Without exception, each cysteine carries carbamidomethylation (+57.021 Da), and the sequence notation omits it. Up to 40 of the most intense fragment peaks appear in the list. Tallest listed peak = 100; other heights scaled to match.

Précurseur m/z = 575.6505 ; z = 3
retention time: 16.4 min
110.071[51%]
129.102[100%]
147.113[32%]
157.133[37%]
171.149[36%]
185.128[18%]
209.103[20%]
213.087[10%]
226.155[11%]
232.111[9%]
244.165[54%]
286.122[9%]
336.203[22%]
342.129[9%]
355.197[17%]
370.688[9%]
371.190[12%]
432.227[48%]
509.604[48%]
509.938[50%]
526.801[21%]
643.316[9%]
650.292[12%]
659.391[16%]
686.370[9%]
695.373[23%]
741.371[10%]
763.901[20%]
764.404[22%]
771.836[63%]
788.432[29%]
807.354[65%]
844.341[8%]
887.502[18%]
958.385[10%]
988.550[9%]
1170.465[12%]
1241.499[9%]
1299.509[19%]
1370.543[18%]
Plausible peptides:
- VVHASDKTVEVKPGMK [99%]
Modified residues: none; Elemental formula: C75H129N21O23S; Theoretical neutral mass: 1723.9291 Da; Explained intensity: 54%; Bond coverage: 8 of 15; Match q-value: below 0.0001; From protein: Histone acetyltransferase p300 (EP300, Q09472); Species: Homo sapiens; Order not fixed by the main ion series: A4-K7, V11-K12, P13-M15
Marked peaks: 110.071 -> H immonium | 129.102 -> y1-18 | 147.113 -> y1 | 171.149 -> a2 | 286.122 -> internal-PGM | 336.203 -> b3 | 432.227 -> y4 | 509.604 -> y14^3+ | 509.938 -> y14^3+ isotope | 659.391 -> y6 | 686.370 -> y13-18^2+ | 695.373 -> y13^2+ | 763.901 -> y14^2+ | 764.404 -> y14^2+ isotope | 788.432 -> y7 | 887.502 -> y8 | 988.550 -> y9

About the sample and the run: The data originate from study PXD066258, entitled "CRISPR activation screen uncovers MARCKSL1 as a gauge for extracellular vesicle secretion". Derived from Homo sapiens. The proteins underwent trypsin digestion. The peptide ions were fragmented by HCD.